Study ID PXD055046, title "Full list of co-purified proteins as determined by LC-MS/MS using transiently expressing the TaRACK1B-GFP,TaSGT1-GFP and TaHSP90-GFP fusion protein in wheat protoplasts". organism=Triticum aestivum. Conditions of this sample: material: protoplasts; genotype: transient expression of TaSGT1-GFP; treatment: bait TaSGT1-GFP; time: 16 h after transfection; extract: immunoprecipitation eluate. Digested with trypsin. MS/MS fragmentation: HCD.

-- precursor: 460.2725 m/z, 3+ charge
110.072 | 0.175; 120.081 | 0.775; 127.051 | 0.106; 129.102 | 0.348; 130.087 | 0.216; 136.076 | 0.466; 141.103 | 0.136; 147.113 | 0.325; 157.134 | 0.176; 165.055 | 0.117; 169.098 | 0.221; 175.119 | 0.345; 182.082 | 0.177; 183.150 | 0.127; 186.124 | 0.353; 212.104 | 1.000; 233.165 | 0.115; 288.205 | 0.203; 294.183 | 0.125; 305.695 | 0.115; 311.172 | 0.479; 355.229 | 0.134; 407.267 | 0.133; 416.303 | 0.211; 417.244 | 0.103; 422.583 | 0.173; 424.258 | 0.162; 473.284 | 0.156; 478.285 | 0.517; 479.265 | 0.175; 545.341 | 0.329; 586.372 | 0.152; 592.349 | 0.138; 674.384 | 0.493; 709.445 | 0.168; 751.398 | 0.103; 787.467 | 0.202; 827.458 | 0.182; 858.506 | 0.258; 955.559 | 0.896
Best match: LPNVPALEELRK (prob. 99%)
PTMs: none
Elemental formula: C62H107N17O18
Theoretical neutral mass: 1377.7980 Da
Precursor mass error: -1.7 ppm
Matched intensity: 45%
Backbone bonds with an ion: 7 of 11
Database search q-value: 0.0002
Measured neutral mass: 1377.796 Da
Order not fixed by the main ion series: L1-V4, L10-R11
Ions assigned:
147.113: y1+
416.303: y3+
545.341: y4+
674.384: y5+
787.467: y6+
858.506: y7+
955.559: y8+
478.285: y8++
424.258: b4+
592.349: b6+
129.102: y1-H2O+
130.087: y1-NH3+
183.150: a2+
311.172: PNV internal
479.265: PNVPA internal